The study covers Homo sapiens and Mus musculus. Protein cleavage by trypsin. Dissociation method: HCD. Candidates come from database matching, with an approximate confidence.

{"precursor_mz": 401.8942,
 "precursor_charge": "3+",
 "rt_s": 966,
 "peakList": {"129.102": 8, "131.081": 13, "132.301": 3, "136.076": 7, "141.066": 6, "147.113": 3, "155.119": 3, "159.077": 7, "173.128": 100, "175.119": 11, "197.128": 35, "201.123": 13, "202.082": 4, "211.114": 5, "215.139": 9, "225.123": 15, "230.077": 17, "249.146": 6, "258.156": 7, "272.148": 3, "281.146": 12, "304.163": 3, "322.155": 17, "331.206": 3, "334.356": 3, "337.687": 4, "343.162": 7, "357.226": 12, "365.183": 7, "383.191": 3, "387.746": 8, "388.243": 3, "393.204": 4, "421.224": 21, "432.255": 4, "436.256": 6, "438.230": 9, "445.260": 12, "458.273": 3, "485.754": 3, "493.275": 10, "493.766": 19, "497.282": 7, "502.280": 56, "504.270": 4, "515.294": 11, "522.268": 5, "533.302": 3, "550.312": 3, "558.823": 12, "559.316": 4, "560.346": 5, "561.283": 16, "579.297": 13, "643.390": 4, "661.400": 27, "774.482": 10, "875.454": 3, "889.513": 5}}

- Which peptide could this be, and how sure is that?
  SLNDITKREK
Estimated confidence: 0.99

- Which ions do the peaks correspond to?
  m/z 147.113: y(1)
m/z 432.255: y(3)
m/z 560.346: y(4)
m/z 661.400: y(5)
m/z 331.206: y(5)++
m/z 774.482: y(6)
m/z 387.746: y(6)++
m/z 889.513: y(7)
m/z 445.260: y(7)++
m/z 502.280: y(8)++
m/z 558.823: y(9)++
m/z 201.123: b(2)
m/z 129.102: y(1)-H2O
m/z 643.390: y(5)-H2O
m/z 436.256: y(7)-H2O++
m/z 493.275: y(8)-H2O++
m/z 493.766: y(8)-NH3++
m/z 550.312: y(9)-NH3++
m/z 173.128: a(2)
m/z 197.128: IT-H2O internal
m/z 202.082: ND-CO internal
m/z 215.139: IT internal
m/z 230.077: ND internal
m/z 343.162: LND internal
m/z 515.294: TKRE internal

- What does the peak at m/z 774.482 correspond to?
  The signal at m/z 774.482 corresponds to y(6), namely the last 6 residues (ITKREK), charge 1+.

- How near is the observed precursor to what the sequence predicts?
  The m/z calculates to 401.8946, so the error is -0.9 ppm.

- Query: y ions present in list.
  y1, y3, y4, y5, y6, y7, y8 and y9.